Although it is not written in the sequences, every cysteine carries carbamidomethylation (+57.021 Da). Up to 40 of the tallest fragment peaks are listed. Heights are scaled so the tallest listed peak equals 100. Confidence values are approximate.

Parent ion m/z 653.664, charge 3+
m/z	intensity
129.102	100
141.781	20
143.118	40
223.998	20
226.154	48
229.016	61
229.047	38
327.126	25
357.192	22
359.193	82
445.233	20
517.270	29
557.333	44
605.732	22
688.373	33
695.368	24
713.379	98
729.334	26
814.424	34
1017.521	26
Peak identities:
mz,ion
226.15,internal PK
357.19,y7²⁺
359.19,b3
445.23,b8²⁺
517.27,y5
557.33,b5
688.37,b6
695.37,y7-H2O
713.38,y7
814.42,y8
1017.52,b9
Peptide: KTEVVMNSQQTPVGTPKD
Estimated confidence: 0.90
Alternatives: n/a
PTMs: none; Formula: C82H139N23O30S; Theoretical neutral mass: 1957.9779 Da; Intensity explained: 57%; Source protein: Paralemmin-1 (PALM, O75781); Protein positions: 131-148; Species: Homo sapiens

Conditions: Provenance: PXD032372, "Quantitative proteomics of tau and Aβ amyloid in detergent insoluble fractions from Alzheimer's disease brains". The biological source of the sample is Homo sapiens. The sample: material: frontal cortex; clinical group: Alzheimer's disease. Digestion enzyme: Lys-N. These are HCD spectra acquired on Orbitrap Eclipse.